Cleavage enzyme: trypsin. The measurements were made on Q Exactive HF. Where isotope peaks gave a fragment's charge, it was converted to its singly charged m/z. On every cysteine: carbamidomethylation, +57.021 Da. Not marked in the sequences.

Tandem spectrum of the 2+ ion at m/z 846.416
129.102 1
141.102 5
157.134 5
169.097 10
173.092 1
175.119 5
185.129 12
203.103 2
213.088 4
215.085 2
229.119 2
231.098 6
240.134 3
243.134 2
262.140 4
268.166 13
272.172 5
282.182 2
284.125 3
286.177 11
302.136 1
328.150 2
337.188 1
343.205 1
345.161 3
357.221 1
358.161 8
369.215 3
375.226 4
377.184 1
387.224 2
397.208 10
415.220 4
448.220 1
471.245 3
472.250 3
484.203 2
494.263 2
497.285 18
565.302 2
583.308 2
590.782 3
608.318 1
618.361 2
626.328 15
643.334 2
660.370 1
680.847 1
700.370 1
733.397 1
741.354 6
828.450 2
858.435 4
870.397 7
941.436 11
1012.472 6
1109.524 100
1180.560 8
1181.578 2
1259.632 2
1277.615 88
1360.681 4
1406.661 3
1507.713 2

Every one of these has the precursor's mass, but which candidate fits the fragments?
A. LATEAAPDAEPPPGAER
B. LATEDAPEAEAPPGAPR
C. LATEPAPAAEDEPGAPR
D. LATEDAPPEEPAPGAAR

LATEPAPAAEDEPGAPR, labeled C.

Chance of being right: 99%
Explained peaks:
- y1, 175.119
- y2, 272.172
- y5, 497.285
- y6, 626.328
- y7, 741.354
- y8, 870.397
- y9, 941.436
- y10, 1012.472
- y11, 1109.524
- y12, 1180.560
- y12++, 590.782
- y13, 1277.615
- y14, 1406.661
- y15, 1507.713
- b2, 185.129
- b3, 286.177
- b4, 415.220
- b6, 583.308
- y6-H2O, 608.318
- b3-H2O, 268.166
- b4-H2O, 397.208
- b5-H2O, 494.263
- b6-H2O, 565.302
- b8-H2O, 733.397
- a2, 157.134
- a4, 387.224
- int(PA-CO), 141.102
- int(PA), 169.097
- int(AT), 173.092
- int(TE-CO), 203.103
- int(TE-H2O), 213.088
- int(TE), 231.098
- int(APA), 240.134
- int(EPG), 284.125
- int(ATE), 302.136
- int(TEP), 328.150
- int(PAPA), 337.188
- int(PAAED), 484.203